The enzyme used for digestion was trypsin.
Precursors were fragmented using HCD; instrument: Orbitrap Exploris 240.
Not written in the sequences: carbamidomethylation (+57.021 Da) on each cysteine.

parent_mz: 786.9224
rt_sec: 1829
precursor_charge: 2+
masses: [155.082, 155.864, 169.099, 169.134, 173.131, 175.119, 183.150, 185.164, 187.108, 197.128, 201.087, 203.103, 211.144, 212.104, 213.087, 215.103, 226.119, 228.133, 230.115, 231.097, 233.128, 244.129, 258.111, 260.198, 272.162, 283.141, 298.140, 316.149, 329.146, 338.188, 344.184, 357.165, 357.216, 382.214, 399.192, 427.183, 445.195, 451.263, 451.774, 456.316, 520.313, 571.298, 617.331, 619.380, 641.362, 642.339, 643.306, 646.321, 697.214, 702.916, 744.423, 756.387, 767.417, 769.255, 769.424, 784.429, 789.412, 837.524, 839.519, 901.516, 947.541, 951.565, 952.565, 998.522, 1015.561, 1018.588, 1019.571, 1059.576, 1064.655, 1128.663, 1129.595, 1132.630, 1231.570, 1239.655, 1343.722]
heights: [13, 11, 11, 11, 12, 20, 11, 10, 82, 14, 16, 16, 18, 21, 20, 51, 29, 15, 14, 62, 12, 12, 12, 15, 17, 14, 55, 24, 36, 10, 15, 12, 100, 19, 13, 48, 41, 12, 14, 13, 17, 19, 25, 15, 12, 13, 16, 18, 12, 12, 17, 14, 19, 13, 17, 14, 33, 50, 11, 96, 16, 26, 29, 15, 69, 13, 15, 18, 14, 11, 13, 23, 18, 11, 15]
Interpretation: DVTEINPNAVM[Oxidation]IIK (0.99)
Modifications: oxidation on M11 | Calculated monoisotopic mass: 1571.8229 Da | Intensity explained: 42% | Cleavages seen: 8 of 13 | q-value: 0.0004 | Precursor neutral mass: 1571.830 Da | Order not fixed by the main ion series: D1-V2, P7-A9, M11-I12, I13-K14
Peak identities: [(901.516, "y8"), (187.108, "a2"), (1015.561, "y9"), (298.140, "b3-H2O"), (215.103, "b2"), (837.524, "y8-CH4SO"), (427.183, "b4-H2O"), (445.195, "b4"), (952.565, "y9-CH4SO M+1"), (951.565, "y9-CH4SO"), (316.149, "b3"), (520.313, "y4"), (260.198, "y2"), (344.184, "int. TEI"), (619.380, "y5"), (998.522, "y9-NH3"), (283.141, "int. PNA"), (456.316, "y4-CH4SO"), (451.263, "y8++"), (1239.655, "y11-H2O"), (1128.663, "y10")]